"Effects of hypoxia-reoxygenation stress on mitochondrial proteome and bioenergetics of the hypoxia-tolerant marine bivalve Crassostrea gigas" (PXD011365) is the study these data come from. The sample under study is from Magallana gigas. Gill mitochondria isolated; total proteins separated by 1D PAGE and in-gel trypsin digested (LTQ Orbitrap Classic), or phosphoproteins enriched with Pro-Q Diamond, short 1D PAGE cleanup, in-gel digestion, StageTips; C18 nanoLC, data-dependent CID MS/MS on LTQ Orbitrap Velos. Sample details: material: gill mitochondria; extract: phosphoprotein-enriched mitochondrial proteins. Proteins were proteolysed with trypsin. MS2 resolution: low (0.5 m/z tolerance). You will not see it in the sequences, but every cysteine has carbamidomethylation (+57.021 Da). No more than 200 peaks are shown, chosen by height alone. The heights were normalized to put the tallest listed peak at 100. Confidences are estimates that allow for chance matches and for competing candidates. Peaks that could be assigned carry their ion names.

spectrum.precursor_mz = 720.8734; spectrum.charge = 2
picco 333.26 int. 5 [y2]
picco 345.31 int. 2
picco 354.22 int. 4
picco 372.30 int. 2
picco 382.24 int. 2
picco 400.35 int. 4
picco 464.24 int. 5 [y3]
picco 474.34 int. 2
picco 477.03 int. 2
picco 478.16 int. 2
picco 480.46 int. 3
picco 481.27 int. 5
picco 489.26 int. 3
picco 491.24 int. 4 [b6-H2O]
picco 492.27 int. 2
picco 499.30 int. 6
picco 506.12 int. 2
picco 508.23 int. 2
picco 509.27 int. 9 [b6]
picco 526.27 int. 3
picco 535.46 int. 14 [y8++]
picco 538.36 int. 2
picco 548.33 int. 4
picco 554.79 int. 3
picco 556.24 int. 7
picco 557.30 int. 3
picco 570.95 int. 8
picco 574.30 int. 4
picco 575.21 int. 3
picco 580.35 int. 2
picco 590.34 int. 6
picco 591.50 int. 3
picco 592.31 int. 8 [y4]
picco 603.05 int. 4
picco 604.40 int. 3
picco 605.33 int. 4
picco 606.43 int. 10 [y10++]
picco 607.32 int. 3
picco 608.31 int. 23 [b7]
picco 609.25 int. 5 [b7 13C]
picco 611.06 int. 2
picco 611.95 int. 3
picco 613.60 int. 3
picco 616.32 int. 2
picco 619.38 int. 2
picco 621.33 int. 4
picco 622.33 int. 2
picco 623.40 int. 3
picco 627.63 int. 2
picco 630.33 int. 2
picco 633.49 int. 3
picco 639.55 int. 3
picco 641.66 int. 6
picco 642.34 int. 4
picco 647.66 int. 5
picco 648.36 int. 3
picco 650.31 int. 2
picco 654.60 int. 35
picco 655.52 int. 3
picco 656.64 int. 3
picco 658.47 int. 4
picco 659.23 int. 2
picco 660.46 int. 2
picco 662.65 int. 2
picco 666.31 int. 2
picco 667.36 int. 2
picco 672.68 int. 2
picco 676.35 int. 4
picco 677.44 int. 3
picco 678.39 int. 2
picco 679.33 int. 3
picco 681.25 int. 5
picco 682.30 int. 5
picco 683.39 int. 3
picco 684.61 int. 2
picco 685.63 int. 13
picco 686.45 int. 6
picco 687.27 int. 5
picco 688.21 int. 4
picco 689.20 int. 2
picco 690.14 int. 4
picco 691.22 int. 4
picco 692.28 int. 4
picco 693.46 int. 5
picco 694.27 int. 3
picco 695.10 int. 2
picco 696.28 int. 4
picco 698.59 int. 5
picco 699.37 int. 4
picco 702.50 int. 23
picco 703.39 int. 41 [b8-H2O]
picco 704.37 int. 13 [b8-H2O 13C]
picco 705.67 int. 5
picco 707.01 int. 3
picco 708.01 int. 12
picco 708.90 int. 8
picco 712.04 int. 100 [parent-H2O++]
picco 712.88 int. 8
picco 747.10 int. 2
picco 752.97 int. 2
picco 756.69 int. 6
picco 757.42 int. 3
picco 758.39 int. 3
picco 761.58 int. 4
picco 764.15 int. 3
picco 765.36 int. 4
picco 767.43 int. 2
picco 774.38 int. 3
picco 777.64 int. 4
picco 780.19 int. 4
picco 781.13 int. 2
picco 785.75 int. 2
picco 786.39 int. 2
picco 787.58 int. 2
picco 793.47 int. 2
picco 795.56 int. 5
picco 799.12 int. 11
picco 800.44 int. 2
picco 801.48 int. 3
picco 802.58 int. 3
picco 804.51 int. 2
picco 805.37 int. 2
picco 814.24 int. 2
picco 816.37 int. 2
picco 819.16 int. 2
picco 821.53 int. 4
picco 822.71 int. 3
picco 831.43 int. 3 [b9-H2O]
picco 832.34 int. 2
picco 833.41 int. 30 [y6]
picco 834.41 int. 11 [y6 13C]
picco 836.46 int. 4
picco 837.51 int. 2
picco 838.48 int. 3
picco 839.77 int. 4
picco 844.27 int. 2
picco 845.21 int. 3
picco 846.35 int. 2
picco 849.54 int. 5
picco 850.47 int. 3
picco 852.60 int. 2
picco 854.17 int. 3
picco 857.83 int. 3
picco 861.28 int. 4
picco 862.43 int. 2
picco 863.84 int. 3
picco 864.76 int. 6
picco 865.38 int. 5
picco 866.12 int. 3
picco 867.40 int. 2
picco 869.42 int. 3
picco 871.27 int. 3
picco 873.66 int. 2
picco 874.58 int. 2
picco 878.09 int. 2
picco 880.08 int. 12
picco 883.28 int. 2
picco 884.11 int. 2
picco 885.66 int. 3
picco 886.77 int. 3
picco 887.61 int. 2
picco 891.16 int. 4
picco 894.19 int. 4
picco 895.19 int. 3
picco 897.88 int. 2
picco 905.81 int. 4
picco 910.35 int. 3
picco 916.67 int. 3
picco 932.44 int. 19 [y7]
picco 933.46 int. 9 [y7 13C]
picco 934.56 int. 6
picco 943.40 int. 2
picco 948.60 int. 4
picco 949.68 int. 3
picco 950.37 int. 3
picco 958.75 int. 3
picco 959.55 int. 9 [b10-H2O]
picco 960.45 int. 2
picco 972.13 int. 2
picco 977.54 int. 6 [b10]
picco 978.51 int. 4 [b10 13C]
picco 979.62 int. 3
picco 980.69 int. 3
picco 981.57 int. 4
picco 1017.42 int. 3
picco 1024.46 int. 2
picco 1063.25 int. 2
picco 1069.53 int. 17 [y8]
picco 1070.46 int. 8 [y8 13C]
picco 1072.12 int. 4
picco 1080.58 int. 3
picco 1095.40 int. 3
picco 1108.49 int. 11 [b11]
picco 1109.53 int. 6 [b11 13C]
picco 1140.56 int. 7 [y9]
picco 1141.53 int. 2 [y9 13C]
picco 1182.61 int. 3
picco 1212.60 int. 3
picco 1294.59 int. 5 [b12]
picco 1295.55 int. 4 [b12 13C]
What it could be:
  GTAAAHVIQQMWK	0.99
Modified residues: none
Monoisotopic mass: 1439.7344 Da
Precursor error: -1.5 ppm
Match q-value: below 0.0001
Precursor neutral mass: 1439.732 Da
Residues the ladder does not order: G1-A3, I8-Q9